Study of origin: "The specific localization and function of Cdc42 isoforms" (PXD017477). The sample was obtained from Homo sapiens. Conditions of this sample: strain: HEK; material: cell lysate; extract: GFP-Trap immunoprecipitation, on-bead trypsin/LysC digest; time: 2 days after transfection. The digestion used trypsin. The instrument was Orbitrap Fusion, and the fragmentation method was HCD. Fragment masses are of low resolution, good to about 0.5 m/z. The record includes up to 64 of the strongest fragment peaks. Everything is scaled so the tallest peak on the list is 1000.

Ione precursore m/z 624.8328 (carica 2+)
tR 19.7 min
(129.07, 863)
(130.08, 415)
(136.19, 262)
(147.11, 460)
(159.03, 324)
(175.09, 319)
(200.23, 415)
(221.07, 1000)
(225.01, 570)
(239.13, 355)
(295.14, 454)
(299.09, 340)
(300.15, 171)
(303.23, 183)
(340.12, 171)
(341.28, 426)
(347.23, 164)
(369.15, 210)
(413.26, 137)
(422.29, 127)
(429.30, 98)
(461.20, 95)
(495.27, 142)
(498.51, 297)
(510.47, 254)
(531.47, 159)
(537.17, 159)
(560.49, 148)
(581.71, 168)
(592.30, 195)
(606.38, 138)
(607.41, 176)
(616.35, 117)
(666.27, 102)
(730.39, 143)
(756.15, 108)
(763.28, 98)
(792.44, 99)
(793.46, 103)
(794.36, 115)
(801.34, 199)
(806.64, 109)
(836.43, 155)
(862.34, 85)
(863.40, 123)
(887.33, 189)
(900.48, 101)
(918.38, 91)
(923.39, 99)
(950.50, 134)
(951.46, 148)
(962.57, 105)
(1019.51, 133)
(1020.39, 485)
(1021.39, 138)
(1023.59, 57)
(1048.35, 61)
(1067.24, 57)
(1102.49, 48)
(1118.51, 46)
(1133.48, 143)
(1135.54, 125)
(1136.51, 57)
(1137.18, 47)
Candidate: LGQNGIEDFKK (probable)
Calculated monoisotopic mass: 1247.6510 Da
Error: +0.0 ppm
Intensity explained: 21%
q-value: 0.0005
Labelled peaks: 129.07 y1-H2O, 147.11 y1, 299.09 b3, 413.26 b4, 422.29 y3, 537.17 y4, 666.27 y5, 836.43 y7, 950.50 y8, 1102.49 b10, 1118.51 y10-NH3, 1135.54 y10, 1136.51 y10 iso1